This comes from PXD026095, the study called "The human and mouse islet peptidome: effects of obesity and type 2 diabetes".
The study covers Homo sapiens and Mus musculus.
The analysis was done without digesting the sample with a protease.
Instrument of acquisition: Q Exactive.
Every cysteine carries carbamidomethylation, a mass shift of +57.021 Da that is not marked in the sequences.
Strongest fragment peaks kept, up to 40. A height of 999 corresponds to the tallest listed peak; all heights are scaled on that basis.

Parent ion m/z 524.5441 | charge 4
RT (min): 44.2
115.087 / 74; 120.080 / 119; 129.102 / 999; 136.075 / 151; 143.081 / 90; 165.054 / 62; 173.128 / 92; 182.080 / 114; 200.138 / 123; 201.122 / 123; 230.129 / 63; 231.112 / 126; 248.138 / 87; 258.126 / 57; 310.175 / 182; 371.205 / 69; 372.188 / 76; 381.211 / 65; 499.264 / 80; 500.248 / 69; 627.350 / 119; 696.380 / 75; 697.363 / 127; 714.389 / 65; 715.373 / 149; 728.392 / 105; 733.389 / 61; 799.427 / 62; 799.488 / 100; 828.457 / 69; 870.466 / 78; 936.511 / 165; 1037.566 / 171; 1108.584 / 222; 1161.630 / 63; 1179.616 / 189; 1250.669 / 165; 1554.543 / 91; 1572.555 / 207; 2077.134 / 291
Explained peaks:
- 115.09: int AA-CO
- 120.08: imm. F
- 136.08: imm. Y
- 143.08: int AA
- 173.13: int SL-CO
- 182.08: y1
- 200.14: int AK
- 201.12: int SL
- 248.14: a2
- 310.18: y2
- 371.21: b3-H2O
- 372.19: b3-NH3
- 381.21: y3
- 499.26: b4-H2O
- 500.25: b4-NH3
- 714.39: b6-H2O
- 715.37: b6-NH3
- 728.39: b14-NH3++
- 733.39: y6-H2O
- 828.46: b7-NH3
- 936.51: y8
- 1037.57: y9
- 1161.63: y11-H2O
- 1250.67: y12
Candidates:
1. QFLQKSLAAATGKQELAKY - probable, 90%
Modifications: none
Elemental formula: C95H155N25O28
Theoretical neutral mass: 2094.1473 Da
Precursor mass error: -0.0 ppm
Bond coverage: 6 of 18
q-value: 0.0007
Protein match: Somatostatin (Sst, P60041)
Protein positions: 33-51
Protein's organism: Mus musculus
Measured neutral mass: 2094.147 Da